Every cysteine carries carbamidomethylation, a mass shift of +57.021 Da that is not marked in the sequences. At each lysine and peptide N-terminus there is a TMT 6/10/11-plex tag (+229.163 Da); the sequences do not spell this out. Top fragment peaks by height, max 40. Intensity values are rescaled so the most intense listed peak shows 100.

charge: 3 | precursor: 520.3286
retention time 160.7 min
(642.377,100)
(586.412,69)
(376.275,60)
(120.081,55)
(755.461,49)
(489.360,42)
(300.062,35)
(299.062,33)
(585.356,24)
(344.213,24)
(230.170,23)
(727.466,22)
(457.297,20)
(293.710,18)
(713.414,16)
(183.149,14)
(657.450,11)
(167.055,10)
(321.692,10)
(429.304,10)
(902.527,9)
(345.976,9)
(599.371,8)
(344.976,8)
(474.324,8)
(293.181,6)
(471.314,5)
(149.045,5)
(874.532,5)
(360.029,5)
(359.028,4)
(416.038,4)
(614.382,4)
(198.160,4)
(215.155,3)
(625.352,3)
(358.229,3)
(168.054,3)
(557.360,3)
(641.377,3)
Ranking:
1. NIQGLFAPLK: 0.99
Modifications: only the fixed ones
Precursor mass error: -0.6 ppm
Matched intensity: 74%
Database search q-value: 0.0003
Measured neutral mass: 1557.964 Da
Order taken from the database: none
Labelled peaks:
  376.275 y1+
  489.360 y2+
  586.412 y3+
  293.710 y3++
  657.450 y4+
  344.213 b1+
  457.297 b2+
  585.356 b3+
  642.377 b4+
  755.461 b5+
  902.527 b6+
  625.352 b4-NH3+
  429.304 a2+
  557.360 a3+
  614.382 a4+
  727.466 a5+
  874.532 a6+
  120.081 imm. F
  230.170 cleaved tag

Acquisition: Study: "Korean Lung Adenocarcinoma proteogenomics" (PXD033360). The sample was taken from Homo sapiens. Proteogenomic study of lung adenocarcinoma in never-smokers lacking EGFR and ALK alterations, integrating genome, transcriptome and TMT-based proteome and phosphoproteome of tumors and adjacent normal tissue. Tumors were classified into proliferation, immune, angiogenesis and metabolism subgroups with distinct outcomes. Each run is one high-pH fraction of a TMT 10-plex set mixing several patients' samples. Recorded for this sample: material: lung tissue; clinical group: never-smoker lung adenocarcinoma without EGFR or ALK alteration; extract: tryptic peptides, high-pH reversed-phase fraction, global proteome; fraction: 6. Protease: trypsin. The measurements used Q Exactive as the mass spectrometer and HCD for fragmentation.